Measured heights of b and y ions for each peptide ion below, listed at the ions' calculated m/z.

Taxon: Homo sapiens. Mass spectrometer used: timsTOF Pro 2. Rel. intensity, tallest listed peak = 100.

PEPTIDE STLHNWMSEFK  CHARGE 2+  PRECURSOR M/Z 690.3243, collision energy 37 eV
294.18: 61 = y_2
423.22: 6 = y_3
439.23: 62 = b_4
510.26: 100 = y_4
553.27: 42 = b_5
641.30: 41 = y_5
739.35: 48 = b_6
827.38: 45 = y_6
870.39: 26 = b_7
941.42: 14 = y_7
1078.48: 23 = y_8
1086.47: 38 = b_9
1191.56: 39 = y_9

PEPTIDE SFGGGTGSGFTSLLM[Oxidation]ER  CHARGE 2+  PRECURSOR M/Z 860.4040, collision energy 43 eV
292.13: 18 = b_3
304.16: 22 = y_2
349.15: 25 = b_4
406.17: 25 = b_5
451.20: 36 = y_3
507.22: 57 = b_6
564.24: 25 = b_7
564.28: 84 = y_4
651.27: 20 = b_8
677.37: 37 = y_5
708.29: 17 = b_9
764.40: 10 = y_6
855.36: 15 = b_10
865.44: 54 = y_7
956.41: 23 = b_11
1012.51: 22 = y_8
1069.53: 100 = y_9
1156.53: 19 = b_13
1156.57: 16 = y_10
1213.59: 28 = y_11
1314.64: 44 = y_12
1371.66: 13 = y_13
1485.70: 21 = y_15

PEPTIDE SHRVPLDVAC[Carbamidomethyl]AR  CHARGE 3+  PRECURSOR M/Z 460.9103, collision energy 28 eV
246.16: 22 = y_2
345.71: 21 = b_6(2+)
381.20: 100 = b_3
403.22: 30 = b_7(2+)
406.19: 31 = y_3
452.75: 25 = b_8(2+)
477.22: 44 = y_4
480.27: 16 = b_4
488.27: 27 = b_9(2+)
576.29: 71 = y_5
577.32: 14 = b_5
578.82: 57 = y_10(2+)
647.35: 22 = y_11(2+)
690.40: 22 = b_6
691.32: 90 = y_6
804.40: 24 = y_7
805.43: 100 = b_7
901.46: 21 = y_8
904.50: 5 = b_8
1000.52: 18 = y_9

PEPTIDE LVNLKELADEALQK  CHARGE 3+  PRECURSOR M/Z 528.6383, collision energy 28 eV
275.17: 49 = y_2
388.26: 93 = y_3
459.29: 26 = y_4
563.31: 10 = b_10(2+)
572.81: 55 = y_10(2+)
588.34: 56 = y_5
598.83: 5 = b_11(2+)
629.36: 11 = y_11(2+)
686.38: 100 = y_12(2+)
697.42: 50 = b_6
703.36: 48 = y_6
735.91: 48 = y_13(2+)
774.40: 34 = y_7
810.51: 17 = b_7
881.55: 43 = b_8
887.48: 45 = y_8
996.57: 5 = b_9
1016.53: 11 = y_9
1144.62: 35 = y_10

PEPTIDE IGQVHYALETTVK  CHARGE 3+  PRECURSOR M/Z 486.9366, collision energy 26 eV
347.23: 62 = y_3
448.28: 60 = y_4
531.28: 100 = y_9(2+)
535.30: 40 = b_5
577.32: 47 = y_5
580.82: 71 = y_10(2+)
644.85: 68 = y_11(2+)
673.36: 55 = y_12(2+)
690.40: 45 = y_6
761.44: 36 = y_7
769.40: 40 = b_7
924.50: 52 = y_8
1061.56: 47 = y_9
1160.63: 33 = y_10